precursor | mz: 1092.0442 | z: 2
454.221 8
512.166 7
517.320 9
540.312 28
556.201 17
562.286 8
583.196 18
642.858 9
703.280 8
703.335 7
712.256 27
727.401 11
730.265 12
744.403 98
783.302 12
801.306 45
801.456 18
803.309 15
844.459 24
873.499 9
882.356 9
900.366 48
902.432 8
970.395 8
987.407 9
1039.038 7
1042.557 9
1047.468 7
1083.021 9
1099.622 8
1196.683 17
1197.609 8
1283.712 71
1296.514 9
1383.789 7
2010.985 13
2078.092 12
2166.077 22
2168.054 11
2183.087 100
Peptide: ATTAC[Trioxidation]SFAVSPNLKPMQQIK
Certainty: outside chance
Measured neutral mass: 2182.074 Da
Ions assigned:
y6 744.40
y9 1099.62
y10 1196.68
y11 1283.71
y13 2+ 727.40
y15 2+ 844.46
y18 2010.99
b6 583.20
b7 730.27
b8 801.31
b9 900.37
b10 987.41
b7-H2O 712.26
b8-H2O 783.30
b9-H2O 882.36
prec-H2O 2+ 1083.02

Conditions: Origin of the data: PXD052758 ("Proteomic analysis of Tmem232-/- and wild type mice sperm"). This sample is of Mus musculus origin. Sample details: material: sperm from caudal epididymis; time: 8 weeks old; multiplexed genotypes: Tmem232 knockout and wild type. Protein cleavage by trypsin. Spectrometer: timsTOF Pro. Note that fragments of known charge are reported as if singly charged.